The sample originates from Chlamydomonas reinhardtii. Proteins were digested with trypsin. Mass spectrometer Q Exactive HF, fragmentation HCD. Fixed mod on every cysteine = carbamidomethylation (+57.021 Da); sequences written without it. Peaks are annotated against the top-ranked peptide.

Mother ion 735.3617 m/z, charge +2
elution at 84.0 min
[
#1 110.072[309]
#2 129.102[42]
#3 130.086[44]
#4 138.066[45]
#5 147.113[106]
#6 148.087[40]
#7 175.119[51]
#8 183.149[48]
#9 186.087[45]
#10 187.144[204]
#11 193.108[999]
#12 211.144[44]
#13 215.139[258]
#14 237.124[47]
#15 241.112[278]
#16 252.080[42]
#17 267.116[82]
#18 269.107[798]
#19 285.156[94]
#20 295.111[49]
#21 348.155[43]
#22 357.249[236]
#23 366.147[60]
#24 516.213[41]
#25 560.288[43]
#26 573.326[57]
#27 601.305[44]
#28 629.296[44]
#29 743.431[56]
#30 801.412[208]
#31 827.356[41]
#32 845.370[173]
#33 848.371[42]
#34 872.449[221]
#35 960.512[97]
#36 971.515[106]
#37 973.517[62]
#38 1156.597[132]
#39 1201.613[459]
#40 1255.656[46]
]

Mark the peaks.
110.072 -> Imm-H, 129.102 -> y1-H2O+, 130.086 -> y1-NH3+, 147.113 -> y1+, 183.149 -> internal PL-CO, 187.144 -> internal IT-CO, 211.144 -> internal PL, 215.139 -> internal IT, 241.112 -> a2+, 269.107 -> b2+, 357.249 -> y3+, 516.213 -> internal PMTEG, 573.326 -> y5+, 601.305 -> y11++, 629.296 -> internal PMTEGI, 743.431 -> y7+, 973.517 -> y9+, 1201.613 -> y11+

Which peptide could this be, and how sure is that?
HMPMTEGITDPLK
ID confidence: 99%
Also possible: -

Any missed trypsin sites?
It has none.

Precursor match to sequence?
+2.3 ppm, based on a calculated m/z of 735.3600.